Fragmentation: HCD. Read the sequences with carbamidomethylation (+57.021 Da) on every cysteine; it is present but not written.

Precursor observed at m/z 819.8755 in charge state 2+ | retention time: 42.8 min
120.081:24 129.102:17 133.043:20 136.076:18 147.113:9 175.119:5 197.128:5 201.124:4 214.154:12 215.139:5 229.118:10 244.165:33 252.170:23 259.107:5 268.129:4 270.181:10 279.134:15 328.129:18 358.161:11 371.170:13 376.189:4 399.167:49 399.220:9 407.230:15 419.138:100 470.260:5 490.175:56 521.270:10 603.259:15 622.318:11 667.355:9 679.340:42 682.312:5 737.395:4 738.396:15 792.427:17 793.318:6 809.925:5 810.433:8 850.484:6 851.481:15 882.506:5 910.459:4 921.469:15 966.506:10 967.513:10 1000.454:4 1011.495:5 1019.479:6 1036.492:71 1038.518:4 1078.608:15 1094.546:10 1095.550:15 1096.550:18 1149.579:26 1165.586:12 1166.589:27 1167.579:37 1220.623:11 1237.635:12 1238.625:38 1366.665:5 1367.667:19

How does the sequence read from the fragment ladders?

The precursor sits at m/z 819.8755 with charge 2+, so the neutral mass is 1637.736 Da.

With water plus a proton (19.018) as the starting point, the y ladder from the C-terminus reads:
y1 147.113: +128.095 = K
y2 244.165: +97.052 = P
y3 407.230: +163.065 = Y
y4 521.270: +114.040 = N
y5 622.318: +101.048 = T
y6 679.340: +57.022 = G
y7 792.427: +113.087 = L/I
y8 921.469: +129.042 = E
y9 1036.492: +115.023 = D
y10 1149.579: +113.087 = L/I
y11 1220.623: +71.044 = A
From the final y ion to the whole peptide (MH+): 418.12 = a stretch of undetermined residues

b series, N-terminal end first, starting from the mass of a proton (1.007):
b2 259.107: +258.100 = a mass that would fit E + E
b3 419.138: +160.031 = C(+57.02)
b4 490.175: +71.037 = A
b5 603.259: +113.084 = L/I

Reading, N- to C-terminus: [gap 258.100]CALDELGTNYPK (unresolved stretches are given as masses). Mass does not tell L from I, so L stands for either.

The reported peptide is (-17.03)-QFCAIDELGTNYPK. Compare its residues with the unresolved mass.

Gap 258.100 -> (-17.03)-QF (258.100)
Peptide mass: 1637.740 Da (calculated).

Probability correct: 99%
Assigned peaks:
mz,ion
120.081,Imm-F
129.102,y1-H2O
133.043,Imm-C(cam)
136.076,Imm-Y
147.113,y1
201.124,int. ID-CO
229.118,int. ID
244.165,y2
259.107,b2
358.161,int. IDE
407.230,y3
419.138,b3
490.175,b4
521.270,y4
603.259,b5
622.318,y5
679.340,y6
682.312,y12-NH3++
792.427,y7
921.469,y8
1036.492,y9
1149.579,y10
1220.623,y11